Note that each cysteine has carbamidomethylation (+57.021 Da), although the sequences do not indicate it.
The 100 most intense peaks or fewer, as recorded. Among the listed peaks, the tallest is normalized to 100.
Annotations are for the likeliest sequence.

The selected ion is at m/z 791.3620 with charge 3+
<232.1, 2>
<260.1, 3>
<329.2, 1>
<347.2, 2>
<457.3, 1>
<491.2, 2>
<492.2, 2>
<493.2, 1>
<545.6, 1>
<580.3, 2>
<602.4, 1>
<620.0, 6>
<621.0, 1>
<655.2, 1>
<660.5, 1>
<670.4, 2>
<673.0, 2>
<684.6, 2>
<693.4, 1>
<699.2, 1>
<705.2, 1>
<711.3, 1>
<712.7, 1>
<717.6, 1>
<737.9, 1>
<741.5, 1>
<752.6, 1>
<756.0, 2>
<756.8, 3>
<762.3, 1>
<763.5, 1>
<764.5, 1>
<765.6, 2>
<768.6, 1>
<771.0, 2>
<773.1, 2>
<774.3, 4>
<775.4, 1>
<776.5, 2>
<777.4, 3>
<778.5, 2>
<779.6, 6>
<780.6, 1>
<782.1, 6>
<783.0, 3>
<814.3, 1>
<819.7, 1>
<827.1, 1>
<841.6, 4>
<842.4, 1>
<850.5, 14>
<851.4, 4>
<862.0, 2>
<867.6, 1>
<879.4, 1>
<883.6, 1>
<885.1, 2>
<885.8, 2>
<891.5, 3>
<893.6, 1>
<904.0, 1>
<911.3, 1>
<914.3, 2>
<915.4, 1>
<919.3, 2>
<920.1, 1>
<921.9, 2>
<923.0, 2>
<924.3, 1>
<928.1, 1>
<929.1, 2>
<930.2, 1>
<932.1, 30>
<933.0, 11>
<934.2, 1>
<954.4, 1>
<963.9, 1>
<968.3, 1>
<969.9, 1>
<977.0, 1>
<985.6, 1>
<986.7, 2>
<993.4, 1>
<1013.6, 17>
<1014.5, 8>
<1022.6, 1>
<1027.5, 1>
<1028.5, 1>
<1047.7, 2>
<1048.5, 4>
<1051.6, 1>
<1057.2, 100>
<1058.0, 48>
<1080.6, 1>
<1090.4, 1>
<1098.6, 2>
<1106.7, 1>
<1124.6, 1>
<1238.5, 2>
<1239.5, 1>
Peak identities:
y8: 914.3
y15++: 850.5
y16++: 932.1
y17++: 1013.6
y18++: 1057.2
b2: 260.1
a2: 232.1
a6: 774.3
y8 isotope: 915.4
Ranked matches:
1) CVSYYEPEFVALHCQEVGGK (90%)
Monoisotopic mass: 2371.0613 Da; Cleavages seen: 5 of 19; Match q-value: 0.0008; Neutral mass: 2371.064 Da

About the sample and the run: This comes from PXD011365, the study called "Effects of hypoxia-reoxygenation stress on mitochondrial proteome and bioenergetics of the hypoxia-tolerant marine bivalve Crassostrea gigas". The sample originates from Magallana gigas. Sample conditions: material: gill mitochondria; extract: phosphoprotein-enriched mitochondrial proteins. The protease here was trypsin. MS2 resolution: low (0.5 m/z tolerance).